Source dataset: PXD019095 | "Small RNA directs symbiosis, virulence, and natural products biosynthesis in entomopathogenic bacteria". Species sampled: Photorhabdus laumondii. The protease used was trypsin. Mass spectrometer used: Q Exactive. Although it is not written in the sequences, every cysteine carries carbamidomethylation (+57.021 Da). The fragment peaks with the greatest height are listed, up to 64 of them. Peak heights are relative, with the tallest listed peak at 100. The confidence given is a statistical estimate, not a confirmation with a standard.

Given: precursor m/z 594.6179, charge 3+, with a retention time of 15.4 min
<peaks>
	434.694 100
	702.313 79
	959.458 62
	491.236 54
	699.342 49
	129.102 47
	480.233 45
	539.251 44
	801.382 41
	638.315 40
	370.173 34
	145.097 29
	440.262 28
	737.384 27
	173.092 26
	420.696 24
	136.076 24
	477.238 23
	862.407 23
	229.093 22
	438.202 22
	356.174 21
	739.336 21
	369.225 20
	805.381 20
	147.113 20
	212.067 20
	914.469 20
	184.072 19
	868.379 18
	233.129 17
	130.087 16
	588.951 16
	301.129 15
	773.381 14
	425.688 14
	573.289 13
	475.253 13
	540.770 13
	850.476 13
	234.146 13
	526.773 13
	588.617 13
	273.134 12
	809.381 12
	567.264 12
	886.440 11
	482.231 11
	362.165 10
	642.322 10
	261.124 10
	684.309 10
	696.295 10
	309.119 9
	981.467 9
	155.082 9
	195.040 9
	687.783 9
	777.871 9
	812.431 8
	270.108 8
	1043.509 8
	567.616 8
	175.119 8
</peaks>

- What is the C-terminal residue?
  Lysine (K).

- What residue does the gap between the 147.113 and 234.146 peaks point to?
  The observed gap, 87.033, agrees with the residue mass of serine (S), 87.032.

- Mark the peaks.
  147.113 y1, 234.146 y2, 438.202 y4, 539.251 y5, 702.313 y6, 801.382 y7, 914.469 y8, 1043.509 y9, 805.381 y14²⁺, 173.092 b2, 273.134 b5²⁺, 739.336 b7, 370.173 b7²⁺, 868.379 b8, 434.694 b8²⁺, 981.467 b9, 491.236 b9²⁺, 540.770 b10²⁺, 129.102 y1-H2O, 130.087 y1-NH3, 475.253 y5-CH4SO, 261.124 y5-H2O²⁺, 638.315 y6-CH4SO, 684.309 y6-H2O, 737.384 y7-CH4SO, 850.476 y8-CH4SO, 773.381 y14-CH4SO²⁺, 155.082 b2-H2O, 270.108 b3-H2O, 425.688 b8-H2O²⁺, 482.231 b9-H2O²⁺, 145.097 a2, 573.289 p-CH4SO³⁺, 588.617 p-H2O³⁺, 136.076 imm Y, 588.951 p-H2O³⁺ 13C

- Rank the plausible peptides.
  ATDKEGHELVYTGM[Oxidation]SK
Probability correct: 99%

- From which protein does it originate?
  Leucine--tRNA ligase (leuS, Q7N755), residues 604 to 619.

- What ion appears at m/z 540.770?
  The annotation at m/z 540.770 is b10²⁺, which stands for the first 10 residues (ATDKEGHELV), charge 2+.